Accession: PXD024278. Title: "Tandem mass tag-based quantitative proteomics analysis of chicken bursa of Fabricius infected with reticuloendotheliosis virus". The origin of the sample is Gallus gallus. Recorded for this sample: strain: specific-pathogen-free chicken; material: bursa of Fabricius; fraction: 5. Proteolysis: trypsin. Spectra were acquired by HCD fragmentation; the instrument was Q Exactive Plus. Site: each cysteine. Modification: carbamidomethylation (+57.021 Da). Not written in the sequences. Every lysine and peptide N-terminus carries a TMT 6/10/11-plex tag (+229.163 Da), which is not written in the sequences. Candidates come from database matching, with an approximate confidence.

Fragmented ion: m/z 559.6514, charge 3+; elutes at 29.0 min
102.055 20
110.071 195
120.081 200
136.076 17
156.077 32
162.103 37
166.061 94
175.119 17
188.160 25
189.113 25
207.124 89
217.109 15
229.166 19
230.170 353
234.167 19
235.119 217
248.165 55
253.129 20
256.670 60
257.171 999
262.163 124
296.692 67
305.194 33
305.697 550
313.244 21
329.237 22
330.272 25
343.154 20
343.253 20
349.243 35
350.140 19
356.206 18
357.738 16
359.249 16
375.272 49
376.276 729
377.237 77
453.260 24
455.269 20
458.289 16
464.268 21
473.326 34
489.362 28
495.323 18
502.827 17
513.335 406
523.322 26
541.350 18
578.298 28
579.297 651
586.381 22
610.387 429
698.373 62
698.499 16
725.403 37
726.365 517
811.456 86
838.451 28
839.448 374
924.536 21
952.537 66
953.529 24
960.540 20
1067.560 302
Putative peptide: FSDFLLDPHK (confident, 99%)
Molecular formula: C74[13C]8H123N15[15N]2O20 | Monoisotopic mass: 1675.9339 Da | Precursor error: -0.9 ppm | Intensity explained: 84% | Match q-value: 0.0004 | Protein's organism: Gallus gallus | Precursor neutral mass: 1675.932 Da | Residues the ladder does not order: none
Annotation: 376.276 [y1], 513.335 [y2], 257.171 [y2(2+)], 610.387 [y3], 305.697 [y3(2+)], 377.237 [b1], 464.268 [b2], 579.297 [b3], 726.365 [b4], 839.448 [b5], 952.537 [b6], 1067.560 [b7], 359.249 [y1-NH3], 495.323 [y2-H2O], 349.243 [a1], 698.373 [a4], 811.456 [a5], 924.536 [a6], 207.124 [int. PH-CO], 235.119 [int. PH], 110.071 [Imm-H], 120.081 [Imm-F], 230.170 [cleaved tag]